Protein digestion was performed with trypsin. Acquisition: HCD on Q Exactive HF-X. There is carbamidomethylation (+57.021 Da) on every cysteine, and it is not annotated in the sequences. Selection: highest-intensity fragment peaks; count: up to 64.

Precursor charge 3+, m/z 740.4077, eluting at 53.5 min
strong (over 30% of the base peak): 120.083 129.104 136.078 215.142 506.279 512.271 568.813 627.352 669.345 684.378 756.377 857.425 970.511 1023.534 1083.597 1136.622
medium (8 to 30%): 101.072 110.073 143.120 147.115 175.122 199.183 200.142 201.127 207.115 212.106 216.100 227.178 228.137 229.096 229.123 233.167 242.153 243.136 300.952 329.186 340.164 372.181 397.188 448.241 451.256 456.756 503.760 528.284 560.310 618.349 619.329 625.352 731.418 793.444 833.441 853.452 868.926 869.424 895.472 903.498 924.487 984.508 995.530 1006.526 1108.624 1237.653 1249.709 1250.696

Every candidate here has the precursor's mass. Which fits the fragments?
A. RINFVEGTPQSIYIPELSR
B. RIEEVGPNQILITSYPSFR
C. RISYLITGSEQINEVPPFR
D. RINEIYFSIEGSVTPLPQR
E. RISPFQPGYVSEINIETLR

Select B (RIEEVGPNQILITSYPSFR).

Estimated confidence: confident
Annotated peaks: [(175.122, "y1"), (506.279, "y4"), (669.345, "y5"), (756.377, "y6"), (857.425, "y7"), (970.511, "y8"), (1083.597, "y9"), (528.284, "b4"), (627.352, "b5"), (684.378, "b6"), (895.472, "b8"), (448.241, "b8++"), (1023.534, "b9"), (512.271, "b9++"), (1136.622, "b10"), (568.813, "b10++"), (1249.709, "b11"), (625.352, "b11++"), (503.760, "b9-NH3++"), (1108.624, "a10"), (199.183, "int. IL-CO"), (201.127, "int. EV-CO"), (212.106, "int. PN"), (215.142, "int. IT"), (227.178, "int. IL"), (229.123, "int. EV"), (242.153, "int. QI"), (340.164, "int. PNQ"), (397.188, "int. GPNQ"), (101.072, "Imm-Q"), (120.083, "Imm-F"), (136.078, "Imm-Y")]
Likely also present: LEELAADYLSISR, charge 2, m/z 740.40; its peaks: b2 243.136, b3 372.181, y7 853.452, y8 924.487, y9 995.530, y11 1237.653